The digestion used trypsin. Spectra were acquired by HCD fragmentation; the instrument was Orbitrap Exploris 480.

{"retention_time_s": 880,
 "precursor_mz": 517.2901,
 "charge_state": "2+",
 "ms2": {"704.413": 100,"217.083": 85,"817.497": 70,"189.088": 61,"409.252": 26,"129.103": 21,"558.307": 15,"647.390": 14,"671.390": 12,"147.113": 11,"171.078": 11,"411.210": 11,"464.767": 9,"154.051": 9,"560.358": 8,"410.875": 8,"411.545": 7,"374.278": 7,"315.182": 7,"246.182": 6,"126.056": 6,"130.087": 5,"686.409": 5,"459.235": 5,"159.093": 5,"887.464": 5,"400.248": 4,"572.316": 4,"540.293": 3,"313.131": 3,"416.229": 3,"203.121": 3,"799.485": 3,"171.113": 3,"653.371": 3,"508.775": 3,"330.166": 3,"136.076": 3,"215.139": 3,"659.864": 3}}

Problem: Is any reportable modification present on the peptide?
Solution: Nope.

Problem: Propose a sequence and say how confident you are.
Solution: SEIGSWKVK
Reliability: 99%

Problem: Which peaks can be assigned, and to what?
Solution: 704.413: y6; 217.083: b2; 817.497: y7; 189.088: a2; 409.252: y7++; 129.103: y1-H2O; 647.390: y5; 147.113: y1; 464.767: y8-H2O++; 560.358: y4; 374.278: y3; 315.182: internal WK; 246.182: y2; 130.087: y1-NH3; 459.235: internal GSWK; 159.093: immonium W; 887.464: b8; 400.248: y7-H2O++; 799.485: y7-H2O; 171.113: internal IG; 508.775: precursor-NH3++; 330.166: b3

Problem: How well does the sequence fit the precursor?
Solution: By calculation the m/z is 517.2875, which means an error of +5.1 ppm.

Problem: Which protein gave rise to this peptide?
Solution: Pyridoxal 5'-phosphate synthase subunit PdxS (pdxS, A0A8S0XAI0), residues 2 to 10.